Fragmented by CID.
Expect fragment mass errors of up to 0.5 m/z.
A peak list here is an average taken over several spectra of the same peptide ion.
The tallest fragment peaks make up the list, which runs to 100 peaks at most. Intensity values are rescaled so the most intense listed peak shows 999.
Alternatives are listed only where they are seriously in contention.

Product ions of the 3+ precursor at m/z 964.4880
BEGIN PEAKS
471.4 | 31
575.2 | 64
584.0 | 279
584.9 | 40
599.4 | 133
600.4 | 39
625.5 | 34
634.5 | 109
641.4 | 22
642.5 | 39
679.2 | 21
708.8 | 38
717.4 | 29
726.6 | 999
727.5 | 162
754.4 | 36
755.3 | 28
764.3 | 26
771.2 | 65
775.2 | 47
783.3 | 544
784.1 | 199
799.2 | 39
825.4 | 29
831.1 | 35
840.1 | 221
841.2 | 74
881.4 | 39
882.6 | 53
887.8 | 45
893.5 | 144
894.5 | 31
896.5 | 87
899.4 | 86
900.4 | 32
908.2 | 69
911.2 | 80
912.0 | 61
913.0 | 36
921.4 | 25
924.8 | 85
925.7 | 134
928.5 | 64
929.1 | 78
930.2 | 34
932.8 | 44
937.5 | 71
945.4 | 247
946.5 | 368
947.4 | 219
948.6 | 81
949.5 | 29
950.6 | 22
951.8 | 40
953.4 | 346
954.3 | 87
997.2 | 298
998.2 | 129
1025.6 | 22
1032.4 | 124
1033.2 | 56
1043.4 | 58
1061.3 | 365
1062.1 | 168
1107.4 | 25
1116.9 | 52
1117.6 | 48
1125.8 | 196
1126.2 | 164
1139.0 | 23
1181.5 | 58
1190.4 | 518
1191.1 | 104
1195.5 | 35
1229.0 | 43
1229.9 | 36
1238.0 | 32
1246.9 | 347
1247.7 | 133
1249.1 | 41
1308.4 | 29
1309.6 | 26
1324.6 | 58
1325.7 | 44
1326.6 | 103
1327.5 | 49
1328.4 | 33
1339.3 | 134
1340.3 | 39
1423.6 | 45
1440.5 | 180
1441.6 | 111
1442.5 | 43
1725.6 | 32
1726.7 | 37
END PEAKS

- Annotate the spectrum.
  726.6 = y14 2+ | 783.3 = y15 2+ | 1190.4 = y24 2+ | 1061.3 = y22 2+ | 1246.9 = y25 2+ or b26 2+ | 953.4 = y19 2+ | 997.2 = y20 2+ | 584.0 = y11 2+ | 840.1 = y16 2+ | 1125.8 = y23 2+ | 1440.5 = b15 | 893.5 = y27 3+ | 1339.3 = y27 2+ | 599.4 = y6 | 1032.4 = y21 2+ | 1441.6 = b15 isotope | 634.5 = y12 2+ | 1326.6 = b14 | 896.5 = y17 2+ | 899.4 = b9 | 924.8 = y18 2+ | 937.5 = y9-H2O | 1324.6 = b27 2+ | 1043.4 = b11 | 1327.5 = b14 isotope | 642.5 = b6 | 881.4 = b9-H2O | 600.4 = y6 isotope | 754.4 = b7-NH3 | 900.4 = b9 isotope | 471.4 = y4

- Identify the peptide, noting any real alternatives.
  1. DVGQLEEGASGGLLNPSTPNLQDGAARPK: 0.99

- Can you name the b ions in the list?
  b6, b9, b11, b14, b15 and b27.